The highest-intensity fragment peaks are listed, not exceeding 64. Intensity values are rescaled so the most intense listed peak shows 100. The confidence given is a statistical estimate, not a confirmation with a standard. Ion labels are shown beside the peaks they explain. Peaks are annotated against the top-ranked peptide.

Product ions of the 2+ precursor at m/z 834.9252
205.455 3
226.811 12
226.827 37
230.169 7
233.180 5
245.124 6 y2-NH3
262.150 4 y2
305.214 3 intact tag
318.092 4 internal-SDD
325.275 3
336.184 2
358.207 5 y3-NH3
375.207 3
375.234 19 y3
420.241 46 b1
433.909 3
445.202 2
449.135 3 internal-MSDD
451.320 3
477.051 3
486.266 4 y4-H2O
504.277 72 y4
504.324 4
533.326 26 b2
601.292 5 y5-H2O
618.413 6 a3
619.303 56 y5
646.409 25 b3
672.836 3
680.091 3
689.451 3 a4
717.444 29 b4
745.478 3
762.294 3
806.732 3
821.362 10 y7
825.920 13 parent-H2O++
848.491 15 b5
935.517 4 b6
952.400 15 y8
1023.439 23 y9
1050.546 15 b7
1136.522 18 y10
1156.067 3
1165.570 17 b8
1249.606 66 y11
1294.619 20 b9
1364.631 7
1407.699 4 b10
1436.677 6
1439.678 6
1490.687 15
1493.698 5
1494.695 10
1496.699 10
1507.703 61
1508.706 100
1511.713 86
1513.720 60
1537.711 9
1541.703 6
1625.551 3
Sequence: (tmtpro)-DLLAMSDDELSR 99%
Chemical formula: C63[13C]7H118N16[15N]2O26S | Precursor mass error: -0.1 ppm | Intensity explained: 52% | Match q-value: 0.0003 | Source protein: Lipoprotein-releasing system ATP-binding protein LolD (lolD, Q6MMY0) | Protein positions: 67-78 | Neutral mass: 1667.836 Da | Order not shown by the fragments: S11-R12

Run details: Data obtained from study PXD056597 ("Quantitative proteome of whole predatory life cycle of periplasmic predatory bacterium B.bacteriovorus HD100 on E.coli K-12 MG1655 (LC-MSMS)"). The sample was taken from Bdellovibrio bacteriovorus HD100. Experimental condition: strain: HD100 and K-12 MG1655; material: cell pellet; genotype: wild type; medium: Ca/HEPES buffer. Proteins were subjected to digestion with trypsin. Tandem mass spectra were obtained on Orbitrap Fusion Lumos.